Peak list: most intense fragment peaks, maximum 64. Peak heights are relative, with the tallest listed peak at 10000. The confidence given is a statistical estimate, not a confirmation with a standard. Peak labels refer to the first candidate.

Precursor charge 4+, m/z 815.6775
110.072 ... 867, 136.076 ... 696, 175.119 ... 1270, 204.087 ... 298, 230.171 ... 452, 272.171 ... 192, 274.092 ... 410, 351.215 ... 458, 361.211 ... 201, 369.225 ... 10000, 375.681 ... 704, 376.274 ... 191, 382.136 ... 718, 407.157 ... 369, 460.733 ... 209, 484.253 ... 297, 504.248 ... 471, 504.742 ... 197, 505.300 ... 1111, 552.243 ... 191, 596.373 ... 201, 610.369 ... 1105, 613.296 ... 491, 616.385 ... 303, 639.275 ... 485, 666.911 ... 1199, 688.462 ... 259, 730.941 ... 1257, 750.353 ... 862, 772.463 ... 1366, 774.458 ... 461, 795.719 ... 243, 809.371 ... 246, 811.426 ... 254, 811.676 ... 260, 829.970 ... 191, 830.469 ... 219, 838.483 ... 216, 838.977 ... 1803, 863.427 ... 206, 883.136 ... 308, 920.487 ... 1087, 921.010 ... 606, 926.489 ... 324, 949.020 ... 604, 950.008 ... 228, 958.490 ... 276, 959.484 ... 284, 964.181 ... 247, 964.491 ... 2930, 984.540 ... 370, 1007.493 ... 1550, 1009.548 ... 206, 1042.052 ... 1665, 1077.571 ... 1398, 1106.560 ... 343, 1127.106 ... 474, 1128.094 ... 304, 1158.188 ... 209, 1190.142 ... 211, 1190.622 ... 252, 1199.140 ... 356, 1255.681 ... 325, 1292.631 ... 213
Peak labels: 175.119 y1, 272.171 y2, 369.225 y3, 484.253 y4, 613.296 y5, 750.353 y6, 375.681 y6^2, 460.733 y8^2, 1007.493 y9, 504.248 y9^2, 1106.560 y10, 1292.631 y12, 361.211 b1, 505.300 b4^2, 610.369 b6^2, 666.911 b7^2, 730.941 b8^2, 774.458 b9^2, 838.977 b10^2, 949.020 b12^2, 984.540 b13^2, 1042.052 b14^2, 1077.571 b15^2, 1127.106 b16^2, 1199.140 b18^2, 1255.681 b19^2, 883.136 b20^3, 964.491 b22^3, 351.215 y3-H2O, 829.970 b10-H2O^2, 830.469 b10-NH3^2, 1190.622 b18-NH3^2, 811.426 precursor-NH3^4, 382.136 internal-HED, 407.157 internal-YGAD, 110.072 immonium H, 136.076 immonium Y, 230.171 cleaved tag, 811.676 precursor-NH3^4 13C
Peptide: (+229.16)-MYQK(+229.16)PIIQSEYGADAVSGLHEDPPR
Match confidence: 99%
Elemental formula: C139[13C]8H229N35[15N]2O44S; Calculated mass: 3258.6749 Da; Precursor mass error: +1.8 ppm; Matched intensity: 81%; Backbone bonds with an ion: 20 of 24; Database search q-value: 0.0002; Measured neutral mass: 3258.681 Da; Stretches of unproven order: Y2-K4, P5-I6, Y11-G12

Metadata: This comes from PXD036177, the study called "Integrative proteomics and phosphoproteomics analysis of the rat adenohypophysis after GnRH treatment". Organism: Rattus norvegicus. The sample: material: adenohypophysis; multiplexed conditions: negative control and GnRH (gonadorelin) treated. Peptides were produced with trypsin as the protease. Fragmentation by HCD; spectra measured on Q Exactive HF.